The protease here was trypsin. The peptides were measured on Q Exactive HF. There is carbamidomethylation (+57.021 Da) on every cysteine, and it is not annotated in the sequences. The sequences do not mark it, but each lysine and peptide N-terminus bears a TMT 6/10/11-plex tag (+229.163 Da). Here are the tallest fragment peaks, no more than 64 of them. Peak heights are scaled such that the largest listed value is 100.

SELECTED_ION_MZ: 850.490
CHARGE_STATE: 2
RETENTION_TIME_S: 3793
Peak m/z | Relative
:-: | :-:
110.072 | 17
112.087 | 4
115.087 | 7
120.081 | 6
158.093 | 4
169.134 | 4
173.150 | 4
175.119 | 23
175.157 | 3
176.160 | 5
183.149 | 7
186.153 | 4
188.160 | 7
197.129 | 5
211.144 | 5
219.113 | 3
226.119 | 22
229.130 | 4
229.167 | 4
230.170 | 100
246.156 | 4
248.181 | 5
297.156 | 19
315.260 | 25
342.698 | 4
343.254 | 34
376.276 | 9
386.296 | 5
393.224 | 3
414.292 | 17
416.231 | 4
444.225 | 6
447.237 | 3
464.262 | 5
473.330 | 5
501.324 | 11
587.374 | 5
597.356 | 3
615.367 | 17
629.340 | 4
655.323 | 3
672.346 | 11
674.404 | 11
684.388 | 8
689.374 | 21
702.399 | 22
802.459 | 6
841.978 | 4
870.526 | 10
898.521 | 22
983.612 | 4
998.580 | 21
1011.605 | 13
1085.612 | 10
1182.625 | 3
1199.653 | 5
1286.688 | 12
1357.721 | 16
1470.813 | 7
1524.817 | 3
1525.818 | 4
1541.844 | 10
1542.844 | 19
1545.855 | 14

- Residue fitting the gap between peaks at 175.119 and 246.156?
  The step is 71.037; alanine (A) has residue mass 71.037 and matches it.

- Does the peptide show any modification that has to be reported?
  No, nothing to report.

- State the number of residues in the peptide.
  14 residues long.

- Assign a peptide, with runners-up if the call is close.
  * LASNSPVLPQAFAR, 99%

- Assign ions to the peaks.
  230.170 → tag ion
343.254 → b1+
315.260 → a1+
175.119 → y1+
702.399 → b5+
226.119 → internal PQ
898.521 → b7+
998.580 → y9+
689.374 → y6+
297.156 → internal PQA
615.367 → b4+
414.292 → b2+
1357.721 → y13+
1011.605 → b8+
1286.688 → y12+
672.346 → y6-NH3+
674.404 → a5+
501.324 → b3+
1085.612 → y10+
870.526 → a7+
684.388 → b5-H2O+
183.149 → internal LP-CO
120.081 → F immonium
802.459 → y7+
444.225 → internal PQAF
587.374 → a4+
1199.653 → y11+
473.330 → a3+
386.296 → a2+
464.262 → y4+
211.144 → internal LP
197.129 → internal PV
158.093 → y1-NH3+
112.087 → R-NH3 immonium
229.130 → y2-NH3+
246.156 → y2+
169.134 → internal PV-CO
841.978 → parent-NH3++
983.612 → a8+
447.237 → y4-NH3+
597.356 → b4-H2O+
1182.625 → y11-NH3+
393.224 → y3+
219.113 → internal AF

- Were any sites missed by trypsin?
  No missed sites.

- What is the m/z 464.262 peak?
  Ion: y4+. m/z: 464.262. Corresponds to the last 4 residues (AFAR), charge 1+.

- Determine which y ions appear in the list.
  y1, y2, y3, y4, y6, y7, y9, y10, y11, y12 and y13.